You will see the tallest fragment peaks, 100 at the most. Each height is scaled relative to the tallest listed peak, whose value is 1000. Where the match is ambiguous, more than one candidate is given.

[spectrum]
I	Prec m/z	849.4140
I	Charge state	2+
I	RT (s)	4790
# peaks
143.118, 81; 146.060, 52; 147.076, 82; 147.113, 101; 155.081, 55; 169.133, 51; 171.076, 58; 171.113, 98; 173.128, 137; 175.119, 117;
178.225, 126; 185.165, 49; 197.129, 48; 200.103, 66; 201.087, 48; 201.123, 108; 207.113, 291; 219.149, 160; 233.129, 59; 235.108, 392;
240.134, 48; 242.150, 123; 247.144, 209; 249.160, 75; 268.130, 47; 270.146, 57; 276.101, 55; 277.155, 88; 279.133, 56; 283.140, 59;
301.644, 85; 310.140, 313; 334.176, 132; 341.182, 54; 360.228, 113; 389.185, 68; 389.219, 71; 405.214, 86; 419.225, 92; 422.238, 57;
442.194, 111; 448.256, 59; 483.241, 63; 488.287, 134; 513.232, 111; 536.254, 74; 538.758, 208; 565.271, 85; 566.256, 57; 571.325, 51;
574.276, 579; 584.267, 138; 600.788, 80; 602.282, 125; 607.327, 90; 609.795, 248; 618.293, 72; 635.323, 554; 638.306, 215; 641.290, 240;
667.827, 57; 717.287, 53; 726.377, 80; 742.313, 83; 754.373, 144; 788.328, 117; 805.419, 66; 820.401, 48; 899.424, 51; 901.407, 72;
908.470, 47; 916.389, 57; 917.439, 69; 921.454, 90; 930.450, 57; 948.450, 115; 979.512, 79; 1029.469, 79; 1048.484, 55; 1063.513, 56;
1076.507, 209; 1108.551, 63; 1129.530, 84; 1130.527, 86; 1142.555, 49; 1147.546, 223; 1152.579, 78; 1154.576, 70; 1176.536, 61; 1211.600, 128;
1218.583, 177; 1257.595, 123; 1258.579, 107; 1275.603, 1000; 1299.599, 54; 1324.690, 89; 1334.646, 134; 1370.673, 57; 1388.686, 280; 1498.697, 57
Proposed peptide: VFLQM[Oxidation]PSEQAAGLYAG (prob. 99%)
Calculated mass: 1696.8131 Da
Precursor mass error: +0.2 ppm
Source protein: Collagen alpha-1(VIII) chain (COL8A1, P27658)
Protein positions: 714-729
Cleavage: one end was not made by the enzyme
Residues the ladder does not order: V1-F2, P6-E8, A15-G16
Matched peaks: b12 1275.60 | b5 635.32 | y3 310.14 | b13 1388.69 | b10 1147.55 | b2 247.14 | b9 1076.51 | b11 1218.58 | a2 219.15 | internal-PSEQAA 584.27 | b4 488.29 | internal-GLY 334.18 | b12-64 1211.60 | internal-AGL 242.15 | b12-18 1257.60 | b8 948.45 | b3 360.23 | internal-PSEQA 513.23 | internal-PSEQ 442.19 | b12-17 1258.58 | a5 607.33 | b13-64 1324.69 | b10-17 1130.53 | y4-18 405.21 | b10-18 1129.53 | y2 147.08 | internal-FLQM[Oxidation] 536.25 | b5-17 618.29 | internal-FLQ 389.22 | internal-LQM[Oxidation] 389.19 | internal-AAG 200.10 | b13-18 1370.67 | y11 1063.51 | b5-64 571.33

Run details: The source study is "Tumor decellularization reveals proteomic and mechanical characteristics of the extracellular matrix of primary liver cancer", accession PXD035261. The sample was obtained from Homo sapiens. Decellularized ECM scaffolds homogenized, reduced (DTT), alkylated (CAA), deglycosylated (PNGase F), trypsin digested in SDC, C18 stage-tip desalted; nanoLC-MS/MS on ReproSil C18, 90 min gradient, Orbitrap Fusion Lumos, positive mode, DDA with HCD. Protein cleavage by trypsin. Acquisition: HCD on Orbitrap Fusion Lumos.